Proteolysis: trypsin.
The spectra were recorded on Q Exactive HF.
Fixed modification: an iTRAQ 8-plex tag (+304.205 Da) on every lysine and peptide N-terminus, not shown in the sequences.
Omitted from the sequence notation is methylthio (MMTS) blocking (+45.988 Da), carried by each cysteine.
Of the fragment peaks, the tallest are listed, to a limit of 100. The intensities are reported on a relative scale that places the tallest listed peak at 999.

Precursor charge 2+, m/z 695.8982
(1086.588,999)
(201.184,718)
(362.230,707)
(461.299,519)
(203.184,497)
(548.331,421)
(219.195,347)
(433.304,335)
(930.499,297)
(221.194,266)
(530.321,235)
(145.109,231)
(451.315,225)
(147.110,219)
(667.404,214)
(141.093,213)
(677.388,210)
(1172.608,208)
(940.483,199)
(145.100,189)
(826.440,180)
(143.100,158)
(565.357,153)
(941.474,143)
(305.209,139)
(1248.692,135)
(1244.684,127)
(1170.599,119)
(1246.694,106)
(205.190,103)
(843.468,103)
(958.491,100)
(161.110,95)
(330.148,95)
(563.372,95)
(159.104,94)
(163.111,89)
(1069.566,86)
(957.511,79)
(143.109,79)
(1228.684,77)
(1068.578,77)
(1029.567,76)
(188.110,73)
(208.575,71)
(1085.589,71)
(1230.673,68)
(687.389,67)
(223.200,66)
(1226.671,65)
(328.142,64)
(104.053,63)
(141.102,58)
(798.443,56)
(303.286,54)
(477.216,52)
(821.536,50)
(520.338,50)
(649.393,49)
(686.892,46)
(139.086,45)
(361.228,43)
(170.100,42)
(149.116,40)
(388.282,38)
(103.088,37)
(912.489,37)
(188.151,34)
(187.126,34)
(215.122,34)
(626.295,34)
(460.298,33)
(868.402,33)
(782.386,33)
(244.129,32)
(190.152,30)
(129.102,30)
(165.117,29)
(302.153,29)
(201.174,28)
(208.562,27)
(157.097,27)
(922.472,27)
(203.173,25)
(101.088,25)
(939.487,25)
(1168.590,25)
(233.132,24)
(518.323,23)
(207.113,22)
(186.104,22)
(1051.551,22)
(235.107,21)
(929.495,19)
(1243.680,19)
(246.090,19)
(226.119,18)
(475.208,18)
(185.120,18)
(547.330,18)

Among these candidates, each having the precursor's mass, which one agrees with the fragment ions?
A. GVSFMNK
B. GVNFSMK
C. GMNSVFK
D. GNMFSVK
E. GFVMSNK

Best fit: A

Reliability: 95%
Annotation:
- y1, 451.315
- y2, 565.357
- y4, 843.468
- y5, 930.499
- y6, 1029.567
- b1, 362.230
- b2, 461.299
- b3, 548.331
- b5, 826.440
- b6, 940.483
- y5-H2O, 912.489
- b3-H2O, 530.321
- b4-H2O, 677.388
- b6-H2O, 922.472
- a2, 433.304
- a3, 520.338
- a5, 798.443
- prec-H2O(2+), 686.892
- prec-NH3(2+), 687.389
- imm M, 104.053
- cleaved tag, 305.209